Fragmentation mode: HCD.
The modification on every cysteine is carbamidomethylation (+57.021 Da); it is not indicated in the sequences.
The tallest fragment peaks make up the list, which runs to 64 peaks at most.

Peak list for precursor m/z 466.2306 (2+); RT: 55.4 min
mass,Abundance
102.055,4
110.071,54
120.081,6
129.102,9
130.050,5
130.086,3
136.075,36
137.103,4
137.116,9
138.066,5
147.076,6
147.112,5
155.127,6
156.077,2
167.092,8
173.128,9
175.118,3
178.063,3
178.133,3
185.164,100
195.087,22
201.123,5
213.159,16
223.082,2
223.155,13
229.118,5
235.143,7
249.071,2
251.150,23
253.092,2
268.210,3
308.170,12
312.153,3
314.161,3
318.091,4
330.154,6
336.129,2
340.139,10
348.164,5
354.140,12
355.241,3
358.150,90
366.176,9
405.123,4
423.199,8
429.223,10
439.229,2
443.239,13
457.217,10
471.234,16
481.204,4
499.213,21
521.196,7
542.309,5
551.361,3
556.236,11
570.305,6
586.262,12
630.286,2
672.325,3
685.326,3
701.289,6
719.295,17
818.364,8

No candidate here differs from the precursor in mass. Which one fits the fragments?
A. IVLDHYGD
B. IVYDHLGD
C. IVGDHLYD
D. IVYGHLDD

D fits best. b and y ions that find a matching peak: 3 for A, 4 for B, 3 for C and 7 for D.

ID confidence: 99%
Peak assignments: 110.071 -> immonium H, 136.075 -> immonium Y, 167.092 -> internal GH-CO, 185.164 -> a2, 195.087 -> internal GH, 201.123 -> internal LD-CO, 213.159 -> b2, 223.155 -> internal HL-CO, 229.118 -> internal LD, 249.071 -> y2, 251.150 -> internal HL, 308.170 -> internal GHL, 358.150 -> internal YGH, 366.176 -> internal HLD, 423.199 -> internal GHLD, 457.217 -> parent-H2O^2+, 471.234 -> internal YGHL, 481.204 -> y4-H2O, 499.213 -> y4, 542.309 -> a5, 556.236 -> y5, 570.305 -> b5, 701.289 -> y6-H2O, 719.295 -> y6, 818.364 -> y7